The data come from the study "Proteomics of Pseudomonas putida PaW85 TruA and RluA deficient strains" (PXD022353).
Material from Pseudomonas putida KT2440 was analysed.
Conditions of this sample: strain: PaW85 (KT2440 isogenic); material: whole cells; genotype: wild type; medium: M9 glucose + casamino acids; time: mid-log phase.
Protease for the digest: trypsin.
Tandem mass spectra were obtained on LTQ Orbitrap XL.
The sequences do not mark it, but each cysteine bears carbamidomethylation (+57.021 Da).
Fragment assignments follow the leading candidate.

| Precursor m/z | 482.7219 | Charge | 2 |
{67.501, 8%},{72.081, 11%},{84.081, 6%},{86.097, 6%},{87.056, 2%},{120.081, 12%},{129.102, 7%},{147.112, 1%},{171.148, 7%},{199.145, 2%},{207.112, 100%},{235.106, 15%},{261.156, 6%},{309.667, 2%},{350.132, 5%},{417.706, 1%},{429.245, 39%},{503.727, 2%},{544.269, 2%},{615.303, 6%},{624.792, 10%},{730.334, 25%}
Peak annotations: a2 207.112, y4 429.245, y7 730.334, b2 235.106, imm(F) 120.081, y1-H2O 129.102, y6 615.303, imm(K-NH3) 84.081, y2 261.156, b3 350.132, imm(N) 87.056, y5 544.269, y1 147.112
Top candidate: SFDADPANK
Reliability: 0.99
Competing matches: -
Modifications: none
Bonds covered: 6 of 8
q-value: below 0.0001
Species: Pseudomonas putida
Observed mass: 963.429 Da
Order not fixed by the main ion series: S1-F2, P6-A7